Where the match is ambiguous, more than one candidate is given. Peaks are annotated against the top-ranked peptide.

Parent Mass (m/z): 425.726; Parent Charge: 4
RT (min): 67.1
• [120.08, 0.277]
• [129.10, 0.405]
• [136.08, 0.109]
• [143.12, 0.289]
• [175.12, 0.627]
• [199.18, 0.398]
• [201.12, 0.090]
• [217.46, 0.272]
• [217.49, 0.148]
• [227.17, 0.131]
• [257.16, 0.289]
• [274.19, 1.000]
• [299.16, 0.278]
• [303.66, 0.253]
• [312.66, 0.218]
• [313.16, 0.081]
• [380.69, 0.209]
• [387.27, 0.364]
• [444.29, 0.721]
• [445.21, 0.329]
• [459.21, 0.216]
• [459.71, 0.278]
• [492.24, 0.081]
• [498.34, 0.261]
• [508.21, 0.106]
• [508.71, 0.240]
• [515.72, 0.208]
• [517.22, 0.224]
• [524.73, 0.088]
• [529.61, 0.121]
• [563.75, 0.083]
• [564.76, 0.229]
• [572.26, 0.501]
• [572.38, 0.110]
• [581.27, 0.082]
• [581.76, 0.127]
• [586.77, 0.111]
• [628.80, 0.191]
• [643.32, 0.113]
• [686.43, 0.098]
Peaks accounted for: 175.12 y1 +R, 274.19 y2 +V, 387.27 y3 +I, 444.29 y4 +G, 572.38 y5 +K, 686.43 y6 +N, 529.61 y13 3+, 227.17 b2 +LI, 628.80 b10 2+, 257.16 y2-NH3, 199.18 a2, 120.08 imm. F, 136.08 imm. Y
Assignment: LIVNFYEPNKGIVR + a calcium ion in place of two protons (+37.947 Da) (site open) (90%)
Protein's organism: Streptococcus mutans

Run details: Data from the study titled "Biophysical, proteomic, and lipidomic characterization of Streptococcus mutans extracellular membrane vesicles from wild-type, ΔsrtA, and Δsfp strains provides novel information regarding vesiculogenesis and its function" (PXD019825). Material from Streptococcus mutans serotype C was analysed. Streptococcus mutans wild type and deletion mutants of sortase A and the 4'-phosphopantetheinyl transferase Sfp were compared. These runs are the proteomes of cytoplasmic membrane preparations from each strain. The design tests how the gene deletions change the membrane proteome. Recorded for this sample: material: cytoplasmic membrane; medium: Terleckyj defined medium; genotype: wild type. Digestion of the proteins employed trypsin. What were the spectra measured on? Q Exactive HF.